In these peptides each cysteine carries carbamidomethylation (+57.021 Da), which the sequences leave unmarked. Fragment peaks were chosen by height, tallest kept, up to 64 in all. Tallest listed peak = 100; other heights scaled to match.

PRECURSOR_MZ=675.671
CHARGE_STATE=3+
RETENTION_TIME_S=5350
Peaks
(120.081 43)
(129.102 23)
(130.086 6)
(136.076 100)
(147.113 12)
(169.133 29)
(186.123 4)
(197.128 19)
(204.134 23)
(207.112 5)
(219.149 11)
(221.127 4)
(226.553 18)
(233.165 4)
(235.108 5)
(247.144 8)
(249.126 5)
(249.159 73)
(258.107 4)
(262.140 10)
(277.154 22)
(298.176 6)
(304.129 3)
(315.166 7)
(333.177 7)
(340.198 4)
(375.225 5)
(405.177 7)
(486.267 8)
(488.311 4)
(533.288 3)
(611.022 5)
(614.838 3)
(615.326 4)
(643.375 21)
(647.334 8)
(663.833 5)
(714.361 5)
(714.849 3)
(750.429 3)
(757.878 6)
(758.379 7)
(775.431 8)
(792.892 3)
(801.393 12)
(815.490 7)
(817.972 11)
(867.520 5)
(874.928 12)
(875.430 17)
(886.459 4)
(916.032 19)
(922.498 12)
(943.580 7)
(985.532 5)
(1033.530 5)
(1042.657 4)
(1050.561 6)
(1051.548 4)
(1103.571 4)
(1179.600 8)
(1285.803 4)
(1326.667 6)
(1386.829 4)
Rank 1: YLFSSTFEQFKNSLEGK
Confidence in the match: firm
Mods: none | Calculated mass: 2023.9891 Da | Bonds covered: 14 of 16 | Protein: Uncharacterized protein (Ferpe_1999, H9UEV4) | Position in protein: 402-418 | Measured neutral mass: 2023.991 Da | Order not shown by the fragments: Y1-L2, S13-L14
Peak identities: imm(Y) 136.076 | a_2 249.159 | imm(F) 120.081 | y_2 204.134 | y_1-H2O 129.102 | b_2 277.154 | y_15(2+) iso1 875.430 | y_14(2+) 801.393 | y_8 922.498 | y_15(2+) 874.928 | y_1 147.113 | y_10 1179.600 | y_7 775.431 | y_6 647.334 | internal FEQ 405.177 | y_3-H2O 315.166 | y_3 333.177 | y_13(2+) iso1 758.379 | y_11 1326.667 | y_9 1050.561 | y_13(2+) 757.878 | y_1-NH3 130.086 | y_11(2+) 663.833 | internal FS-CO 207.112 | internal FS 235.108 | y_9-NH3 1033.530 | y_12(2+) 714.361 | internal EQ 258.107 | y_2-H2O 186.123 | y_5 533.288
Probable co-eluting peptide: VPPVTFTGSVVKDIVLIDK (3+, m/z 676.40): b_2 197.128 | y_2 262.140 | y_3 375.225 | y_4 488.311 | y_7 815.490 | y_8 943.580 | b_10 985.532

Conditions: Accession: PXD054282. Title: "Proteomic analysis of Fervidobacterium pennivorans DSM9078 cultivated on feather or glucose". The origin of the sample is Fervidobacterium pennivorans DSM 9078. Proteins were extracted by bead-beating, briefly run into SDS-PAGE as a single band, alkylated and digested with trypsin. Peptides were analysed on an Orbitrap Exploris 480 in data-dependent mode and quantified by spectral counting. The sample: strain: DSM 9078; genome: CP003260. The protein sample was treated with trypsin for digestion. Spectra from Orbitrap Exploris 480.